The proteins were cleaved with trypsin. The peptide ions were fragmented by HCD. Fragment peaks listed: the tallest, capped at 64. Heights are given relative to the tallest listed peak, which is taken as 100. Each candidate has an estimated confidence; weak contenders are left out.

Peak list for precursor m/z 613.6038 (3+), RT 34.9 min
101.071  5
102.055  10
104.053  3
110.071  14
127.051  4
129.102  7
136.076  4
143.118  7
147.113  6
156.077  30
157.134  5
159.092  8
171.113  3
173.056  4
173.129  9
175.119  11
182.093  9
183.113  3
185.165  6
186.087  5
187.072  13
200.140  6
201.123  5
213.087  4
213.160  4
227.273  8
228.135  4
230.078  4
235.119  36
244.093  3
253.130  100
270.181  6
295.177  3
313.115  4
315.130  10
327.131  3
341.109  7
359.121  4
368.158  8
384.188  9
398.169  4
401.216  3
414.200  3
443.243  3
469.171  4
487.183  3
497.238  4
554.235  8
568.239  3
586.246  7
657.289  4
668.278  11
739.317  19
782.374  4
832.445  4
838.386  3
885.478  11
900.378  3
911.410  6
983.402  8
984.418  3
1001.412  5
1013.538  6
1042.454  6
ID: GDGEQVAGGETVANWDPH (very high)
Modifications: none | Elemental formula: C77H111N23O30 | Theoretical neutral mass: 1837.7867 Da | Error: +1.5 ppm | Measured neutral mass: 1837.790 Da | Peptide ends: one end was not made by the enzyme
What each peak is: [(156.077, "y1"), (253.130, "y2"), (368.158, "y3"), (554.235, "y4"), (668.278, "y5"), (739.317, "y6"), (838.386, "y7"), (173.056, "b2"), (230.078, "b3"), (359.121, "b4"), (487.183, "b5"), (586.246, "b6"), (657.289, "b7"), (900.378, "b10"), (1001.412, "b11"), (235.119, "y2-H2O"), (341.109, "b4-H2O"), (469.171, "b5-H2O"), (568.239, "b6-H2O"), (983.402, "b11-H2O"), (143.118, "internal-VA-CO"), (171.113, "internal-VA"), (173.129, "internal-TV-CO"), (183.113, "internal-TV-H2O"), (186.087, "internal-AN"), (187.072, "internal-GE"), (200.140, "internal-QV-CO"), (201.123, "internal-TV"), (213.087, "internal-DP"), (228.135, "internal-QV"), (244.093, "internal-GGE"), (315.130, "internal-GEQ"), (414.200, "internal-GEQV"), (101.071, "Q immonium"), (102.055, "E immonium"), (110.071, "H immonium"), (159.092, "W immonium")]